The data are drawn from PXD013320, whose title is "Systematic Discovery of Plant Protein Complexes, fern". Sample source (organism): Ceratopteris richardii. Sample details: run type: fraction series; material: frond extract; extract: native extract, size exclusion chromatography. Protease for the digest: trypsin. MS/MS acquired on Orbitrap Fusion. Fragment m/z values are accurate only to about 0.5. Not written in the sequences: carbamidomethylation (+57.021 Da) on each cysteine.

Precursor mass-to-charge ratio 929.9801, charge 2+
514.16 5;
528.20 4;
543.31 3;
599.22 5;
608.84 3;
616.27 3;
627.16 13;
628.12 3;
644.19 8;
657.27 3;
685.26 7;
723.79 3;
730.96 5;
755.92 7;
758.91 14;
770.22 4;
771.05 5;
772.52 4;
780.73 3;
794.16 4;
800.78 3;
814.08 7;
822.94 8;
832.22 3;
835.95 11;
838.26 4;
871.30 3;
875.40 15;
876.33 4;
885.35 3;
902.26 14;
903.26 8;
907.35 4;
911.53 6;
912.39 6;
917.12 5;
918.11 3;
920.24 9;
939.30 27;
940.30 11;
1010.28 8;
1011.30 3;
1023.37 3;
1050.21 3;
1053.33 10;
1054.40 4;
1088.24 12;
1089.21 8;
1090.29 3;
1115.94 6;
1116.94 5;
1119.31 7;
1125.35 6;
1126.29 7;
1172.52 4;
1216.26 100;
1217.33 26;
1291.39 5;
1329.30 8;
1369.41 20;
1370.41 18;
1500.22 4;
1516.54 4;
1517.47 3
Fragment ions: 939.30 = y9, 1010.28 = y10 +A, 1125.35 = y11 +D, 1369.41 = y13 +PF, 685.26 = y13++, 1516.54 = y14 +F, 758.91 = y14++, 920.24 = b8, 832.22 = b7-NH3, 902.26 = b8-H2O, 940.30 = y9 isotope, 1011.30 = y10 isotope, 1370.41 = y13 isotope, 1517.47 = y14 isotope
Putative IDs:
  TIQFPFDAPPGM(ox)APVVR | 0.90
Formula: C86H131N21O23S
Cleavages seen: 5 of 16
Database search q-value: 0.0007
Species: Ceratopteris richardii
Measured neutral mass: 1857.946 Da
Order taken from the database: T1-Q3, P5-F6, P9-R17